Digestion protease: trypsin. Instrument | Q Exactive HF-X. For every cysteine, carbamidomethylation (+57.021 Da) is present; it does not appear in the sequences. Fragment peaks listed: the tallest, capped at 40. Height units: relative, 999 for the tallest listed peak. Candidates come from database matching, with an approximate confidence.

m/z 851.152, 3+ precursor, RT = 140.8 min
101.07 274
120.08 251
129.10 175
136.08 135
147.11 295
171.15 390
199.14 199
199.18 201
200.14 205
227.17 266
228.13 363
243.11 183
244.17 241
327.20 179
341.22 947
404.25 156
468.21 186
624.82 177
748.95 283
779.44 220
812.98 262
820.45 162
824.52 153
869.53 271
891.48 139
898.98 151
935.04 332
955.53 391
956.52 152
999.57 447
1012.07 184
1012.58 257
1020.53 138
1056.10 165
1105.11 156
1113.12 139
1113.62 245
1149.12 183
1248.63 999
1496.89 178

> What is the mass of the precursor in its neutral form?
The expression (m/z − 1.00728) × 3 evaluates to 2550.434 Da.

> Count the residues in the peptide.
23 residues in total.

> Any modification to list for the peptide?
No.

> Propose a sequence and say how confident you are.
  VVQNLEMLQGALFQRPPLISAVK (99%)

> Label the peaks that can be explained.
y1 at 147.11, y4 at 404.25, y8 at 824.52, y14 at 1496.89, y14^2 at 748.95, y15^2 at 812.98, y16^2 at 869.53, y17^2 at 935.04, y18^2 at 999.57, y19^2 at 1056.10, y20^2 at 1113.12, b2 at 199.14, b3 at 327.20, y1-18 at 129.10, a2 at 171.15, Imm-Q at 101.07, Imm-F at 120.08, y20^2+i at 1113.62